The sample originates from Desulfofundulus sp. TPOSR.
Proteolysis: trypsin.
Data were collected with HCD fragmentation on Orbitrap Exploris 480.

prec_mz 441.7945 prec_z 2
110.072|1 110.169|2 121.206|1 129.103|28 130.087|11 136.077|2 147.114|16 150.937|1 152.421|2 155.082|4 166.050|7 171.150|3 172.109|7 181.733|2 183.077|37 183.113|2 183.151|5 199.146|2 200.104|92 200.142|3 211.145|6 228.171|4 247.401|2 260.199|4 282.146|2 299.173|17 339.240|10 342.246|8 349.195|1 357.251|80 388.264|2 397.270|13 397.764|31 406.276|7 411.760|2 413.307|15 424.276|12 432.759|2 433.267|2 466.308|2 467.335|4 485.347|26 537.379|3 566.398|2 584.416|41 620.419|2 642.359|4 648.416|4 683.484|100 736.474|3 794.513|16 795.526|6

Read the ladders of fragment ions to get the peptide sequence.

The precursor m/z of 441.7945 at charge 2+ translates to a neutral mass of 881.574 Da.

y ladder, read from the C-terminal end, beginning with water plus a proton (19.018):
y1 147.114: +128.096 = K
y2 260.199: +113.085 = L/I
y3 357.251: +97.052 = P
y4 485.347: +128.096 = K
y5 584.416: +99.069 = V
y6 683.484: +99.068 = V
Difference between MH+ and the last y ion: 199.10 = maybe A + Q; order not shown

b ions in order from the N-terminus, measured from a proton (1.007):
b2 200.104: +199.097 = maybe A + Q; order not shown
b3 299.173: +99.069 = V
b? 736.474: +437.301 = a gap, not read here
Delta (MH+ - H2O - last b): 128.10 = K

Result: [199.097]VVKPLK, incomplete where a mass is shown. Read L as L or I.

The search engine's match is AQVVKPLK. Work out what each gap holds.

AQ accounts for the 199.097 gap (calc. 199.096).
The peptide's calculated mass is 881.570 Da.

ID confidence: 99%
Ion assignments:
  683.484 y6
  200.104 b2
  357.251 y3
  584.416 y5
  183.077 b2-NH3
  397.764 y7-NH3++
  129.103 y1-H2O
  485.347 y4
  299.173 b3
  147.114 y1
  794.513 y7-NH3
  130.087 y1-NH3
  339.240 y3-H2O
  342.246 y6++
  406.276 y7++
  172.109 a2
  211.145 int. PL
  183.151 int. PL-CO
  467.335 y4-H2O
  260.199 y2
  228.171 int. VK
  171.150 int. VV-CO
  736.474 b7
  282.146 b3-NH3
  199.146 int. VV